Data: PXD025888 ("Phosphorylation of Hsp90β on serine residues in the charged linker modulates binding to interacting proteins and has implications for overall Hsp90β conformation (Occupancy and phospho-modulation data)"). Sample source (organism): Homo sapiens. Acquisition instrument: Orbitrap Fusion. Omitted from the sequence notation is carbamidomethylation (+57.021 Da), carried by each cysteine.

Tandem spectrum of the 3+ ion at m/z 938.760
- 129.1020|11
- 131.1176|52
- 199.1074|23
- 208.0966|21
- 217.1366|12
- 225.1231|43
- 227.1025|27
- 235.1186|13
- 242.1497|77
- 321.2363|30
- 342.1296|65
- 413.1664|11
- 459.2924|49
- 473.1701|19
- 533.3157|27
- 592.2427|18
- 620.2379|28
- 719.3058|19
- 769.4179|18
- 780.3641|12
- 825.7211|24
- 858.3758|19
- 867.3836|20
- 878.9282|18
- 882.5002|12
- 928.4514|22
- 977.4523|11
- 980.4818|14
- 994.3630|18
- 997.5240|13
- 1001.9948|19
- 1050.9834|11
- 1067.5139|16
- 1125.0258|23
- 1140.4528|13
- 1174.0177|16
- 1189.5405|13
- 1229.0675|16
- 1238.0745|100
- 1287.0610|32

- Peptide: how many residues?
  Length: 24 residues.

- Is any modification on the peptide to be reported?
  Yes, specifically phosphorylation on S20.

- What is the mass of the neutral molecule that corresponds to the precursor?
  2813.258 Da, where the mass equals 3 times (m/z − 1.00728).

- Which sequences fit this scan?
  IQPEDMFVCDINEKDISGPS(+79.97)PSKK
Probability correct: 98%

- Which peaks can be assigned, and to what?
  129.10 (y1-H2O); 199.11 (internal PE-CO); 225.12 (b2-NH3); 227.10 (internal PE); 242.15 (b2); 342.13 (internal PED); 459.29 (y4); 473.17 (internal PEDM); 620.24 (internal PEDMF); 719.31 (internal PEDMFV); 769.42 (y8-H3PO4); 780.36 (y7); 858.38 (y22³⁺); 878.93 (y16-H3PO4²⁺); 882.50 (y9-H3PO4); 977.45 (y17²⁺); 980.48 (y9); 997.52 (y10-H3PO4); 1001.99 (y18-H3PO4²⁺); 1050.98 (y18²⁺); 1067.51 (y19-H3PO4²⁺); 1125.03 (y20-H3PO4²⁺); 1174.02 (y20²⁺); 1238.07 (y22-H3PO4²⁺); 1287.06 (y22²⁺)